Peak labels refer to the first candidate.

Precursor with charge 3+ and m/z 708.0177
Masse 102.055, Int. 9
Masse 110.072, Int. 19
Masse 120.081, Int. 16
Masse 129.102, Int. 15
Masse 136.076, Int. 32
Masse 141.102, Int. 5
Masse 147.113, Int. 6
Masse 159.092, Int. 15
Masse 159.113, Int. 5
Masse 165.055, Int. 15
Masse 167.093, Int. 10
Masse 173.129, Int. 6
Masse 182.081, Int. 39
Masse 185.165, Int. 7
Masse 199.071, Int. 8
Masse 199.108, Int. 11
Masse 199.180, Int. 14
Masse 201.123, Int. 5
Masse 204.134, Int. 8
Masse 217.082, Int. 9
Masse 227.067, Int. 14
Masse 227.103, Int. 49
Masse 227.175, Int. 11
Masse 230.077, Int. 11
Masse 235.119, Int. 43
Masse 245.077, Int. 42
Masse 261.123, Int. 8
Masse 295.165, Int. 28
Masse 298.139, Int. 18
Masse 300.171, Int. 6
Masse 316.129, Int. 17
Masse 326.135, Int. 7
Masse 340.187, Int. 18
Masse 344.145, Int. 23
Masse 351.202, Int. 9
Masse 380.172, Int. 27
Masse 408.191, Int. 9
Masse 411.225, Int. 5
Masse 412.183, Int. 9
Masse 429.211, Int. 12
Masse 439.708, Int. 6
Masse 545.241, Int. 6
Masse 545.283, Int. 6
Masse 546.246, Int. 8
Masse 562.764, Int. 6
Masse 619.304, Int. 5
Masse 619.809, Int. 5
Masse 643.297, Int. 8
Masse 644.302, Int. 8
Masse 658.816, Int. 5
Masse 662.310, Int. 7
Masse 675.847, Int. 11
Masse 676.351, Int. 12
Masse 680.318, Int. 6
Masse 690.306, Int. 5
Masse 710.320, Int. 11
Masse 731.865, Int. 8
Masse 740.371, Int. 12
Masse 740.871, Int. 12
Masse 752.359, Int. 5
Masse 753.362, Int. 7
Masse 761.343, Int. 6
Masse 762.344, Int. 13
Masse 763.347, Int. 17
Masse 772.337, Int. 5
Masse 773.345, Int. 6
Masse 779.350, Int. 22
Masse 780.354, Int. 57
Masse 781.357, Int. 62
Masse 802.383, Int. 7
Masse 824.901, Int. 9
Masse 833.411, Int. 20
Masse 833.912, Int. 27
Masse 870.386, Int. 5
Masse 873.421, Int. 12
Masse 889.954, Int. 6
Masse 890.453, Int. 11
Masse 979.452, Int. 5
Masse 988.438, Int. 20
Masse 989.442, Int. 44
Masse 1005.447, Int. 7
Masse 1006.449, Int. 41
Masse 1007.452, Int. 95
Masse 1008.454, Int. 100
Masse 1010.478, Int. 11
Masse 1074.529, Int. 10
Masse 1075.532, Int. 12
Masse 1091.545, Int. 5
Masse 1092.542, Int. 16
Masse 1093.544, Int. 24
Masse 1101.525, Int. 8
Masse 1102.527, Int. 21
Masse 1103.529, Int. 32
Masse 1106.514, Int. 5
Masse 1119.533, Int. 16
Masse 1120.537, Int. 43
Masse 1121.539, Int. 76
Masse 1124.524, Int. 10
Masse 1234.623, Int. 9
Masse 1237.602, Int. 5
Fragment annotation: {"147.113": "y1 +K", "204.134": "y2 +G", "351.202": "y3 +F", "545.283": "y4 +H(+57.02)", "802.383": "y6 +QE", "873.421": "y7 +A", "1010.478": "y8 +H", "1124.524": "y9 +N", "562.764": "y9++", "1237.602": "y10 +L", "619.304": "y10++", "675.847": "y11++ +L", "740.371": "y12++ +E", "833.411": "y13++ +W", "889.954": "y14++ +I", "245.077": "b2 +ED", "344.145": "b3 +V", "129.102": "y1-H2O", "1106.514": "y9-H2O", "731.865": "y12-NH3++", "824.901": "y13-NH3++", "227.067": "b2-H2O", "326.135": "b3-H2O", "979.452": "b16-H2O++", "102.055": "a1", "217.082": "a2", "110.072": "imm(H)", "120.081": "imm(F)", "159.092": "imm(W)", "619.809": "y10++ isotope", "676.351": "y11++ isotope", "740.871": "y12++ isotope", "833.912": "y13++ isotope", "890.453": "y14++ isotope"}
Proposed peptide: EDVIWELLNHAQEH(+57.02)FGK (confidence 0.75)
Precursor neutral mass: 2121.031 Da

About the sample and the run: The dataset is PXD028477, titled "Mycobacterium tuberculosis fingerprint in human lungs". The study's record names Homo sapiens and Mycobacterium tuberculosis H37Rv. Recorded for this sample: material: exhaled breath condensate; extract: total protein, trypsin digest. Digestion enzyme: trypsin. The peptides were measured on Q Exactive HF-X.